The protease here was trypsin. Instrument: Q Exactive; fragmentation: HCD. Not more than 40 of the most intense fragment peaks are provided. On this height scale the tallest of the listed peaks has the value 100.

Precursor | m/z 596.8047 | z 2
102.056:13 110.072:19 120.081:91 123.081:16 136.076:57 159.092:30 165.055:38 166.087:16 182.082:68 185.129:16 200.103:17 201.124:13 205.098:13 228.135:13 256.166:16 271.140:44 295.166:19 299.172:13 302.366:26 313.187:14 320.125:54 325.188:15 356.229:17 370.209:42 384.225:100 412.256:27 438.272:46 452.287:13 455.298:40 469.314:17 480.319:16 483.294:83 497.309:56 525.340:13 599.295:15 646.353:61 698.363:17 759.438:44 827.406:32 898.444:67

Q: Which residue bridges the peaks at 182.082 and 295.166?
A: The match is leucine or isoleucine (L/I): gap 113.084, residue mass 113.084.

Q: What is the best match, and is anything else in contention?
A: GGFHSLVEALY (prob. 99%)

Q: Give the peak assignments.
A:
m/z 102.056: imm. E
m/z 110.072: imm. H
m/z 120.081: imm. F
m/z 136.076: imm. Y
m/z 182.082: y(1)+
m/z 295.166: y(2)+
m/z 599.295: b(6)+
m/z 698.363: b(7)+
m/z 827.406: b(8)+
m/z 898.444: b(9)+

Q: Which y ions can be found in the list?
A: y1 and y2.

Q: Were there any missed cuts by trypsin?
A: None.

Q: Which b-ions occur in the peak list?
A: b6, b7, b8 and b9.

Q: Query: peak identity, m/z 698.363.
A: The peak at m/z 698.363 comes from b(7)+, that is, the first 7 residues (GGFHSLV), charge 1+.